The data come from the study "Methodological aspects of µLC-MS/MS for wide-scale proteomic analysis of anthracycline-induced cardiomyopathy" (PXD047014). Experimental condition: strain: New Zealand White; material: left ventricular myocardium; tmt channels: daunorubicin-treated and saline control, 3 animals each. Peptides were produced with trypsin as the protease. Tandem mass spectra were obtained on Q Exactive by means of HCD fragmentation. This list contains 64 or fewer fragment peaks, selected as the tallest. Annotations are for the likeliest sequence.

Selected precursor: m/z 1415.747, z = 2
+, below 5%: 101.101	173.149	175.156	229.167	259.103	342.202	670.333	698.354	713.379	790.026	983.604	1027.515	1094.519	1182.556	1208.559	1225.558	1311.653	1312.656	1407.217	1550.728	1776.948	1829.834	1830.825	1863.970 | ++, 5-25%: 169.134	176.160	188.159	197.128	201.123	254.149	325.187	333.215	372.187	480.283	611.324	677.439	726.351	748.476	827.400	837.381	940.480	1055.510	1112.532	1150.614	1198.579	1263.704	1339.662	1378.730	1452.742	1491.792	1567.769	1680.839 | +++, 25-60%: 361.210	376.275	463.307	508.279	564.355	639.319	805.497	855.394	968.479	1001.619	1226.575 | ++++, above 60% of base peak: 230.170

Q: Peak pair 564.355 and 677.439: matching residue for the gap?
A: Observed difference: 113.084. Matching residue: leucine or isoleucine (L/I). Residue mass: 113.084.

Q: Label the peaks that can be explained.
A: 376.28 = y1 +K(tmt), 463.31 = y2 +S, 564.36 = y3 +T, 677.44 = y4 +L, 748.48 = y5 +A, 805.50 = y6 +G, 1001.62 = y8 +PV, 1150.61 = y9 +C(mmts), 1263.70 = y10 +I, 1378.73 = y11 +D, 361.21 = b1 +(tmt)-M, 508.28 = b2 +F, 639.32 = b3 +M, 726.35 = b4 +S, 855.39 = b5 +E, 968.48 = b6 +L, 1055.51 = b7 +S, 1112.53 = b8 +G, 1226.58 = b9 +N, 1339.66 = b10 +I, 1452.74 = b11 +I, 1567.77 = b12 +D, 1680.84 = b13 +I, 1829.83 = b14 +C(mmts), 983.60 = y8-H2O, 837.38 = b5-H2O, 1094.52 = b8-H2O, 1208.56 = b9-H2O, 1550.73 = b12-NH3, 333.22 = a1, 480.28 = a2, 611.32 = a3, 698.35 = a4, 827.40 = a5, 940.48 = a6, 1027.52 = a7, 1198.58 = a9, 1407.22 = prec-NH3++, 169.13 = PV-CO internal, 197.13 = PV internal, 201.12 = LS internal, 254.15 = PVG internal, 259.10 = SGN internal, 325.19 = PVGA internal, 342.20 = IID internal, 372.19 = LSGN internal, 230.17 = whole tag, 1830.83 = b14 M+1

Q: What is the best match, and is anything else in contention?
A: (tmt)-MFMSELSGNIIDIC(mmts)PVGALTSK(tmt)
Confidence: probable

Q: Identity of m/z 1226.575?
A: The ion observed at m/z 1226.575 is b9. It represents the first 9 residues (MFMSELSGN), charge 1+.

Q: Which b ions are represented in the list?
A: b1, b2, b3, b4, b5, b6, b7, b8, b9, b10, b11, b12, b13 and b14.

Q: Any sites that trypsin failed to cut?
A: No missed sites.